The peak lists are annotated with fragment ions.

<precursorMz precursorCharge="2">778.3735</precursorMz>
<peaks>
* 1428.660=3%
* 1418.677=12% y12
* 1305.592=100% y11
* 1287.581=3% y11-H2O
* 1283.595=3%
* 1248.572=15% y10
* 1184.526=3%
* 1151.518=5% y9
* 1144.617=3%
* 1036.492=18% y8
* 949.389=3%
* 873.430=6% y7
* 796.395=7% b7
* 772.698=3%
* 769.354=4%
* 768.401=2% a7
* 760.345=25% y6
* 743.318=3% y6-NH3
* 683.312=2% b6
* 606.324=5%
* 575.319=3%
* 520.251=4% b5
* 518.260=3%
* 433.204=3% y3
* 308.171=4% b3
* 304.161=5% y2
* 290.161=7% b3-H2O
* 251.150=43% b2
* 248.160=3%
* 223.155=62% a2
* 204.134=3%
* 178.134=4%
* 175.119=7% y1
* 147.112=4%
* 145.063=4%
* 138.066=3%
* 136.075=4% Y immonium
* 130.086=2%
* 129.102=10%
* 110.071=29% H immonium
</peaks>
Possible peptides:
1) HIGPDYIPTEEER 0.99
Molecular formula: C68H102N18O24
Monoisotopic mass: 1554.7314 Da
Error: +0.6 ppm
Backbone bonds with an ion: 10 of 12
Taxon: Homo sapiens

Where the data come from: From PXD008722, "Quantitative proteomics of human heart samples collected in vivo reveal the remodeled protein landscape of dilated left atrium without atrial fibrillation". Taxon: Homo sapiens. The sample: material: right atrium biopsy; clinical group: mitral valve regurgitation; fraction: 2. Peptides were produced with trypsin as the protease. Which instrument and fragmentation? Q Exactive and HCD.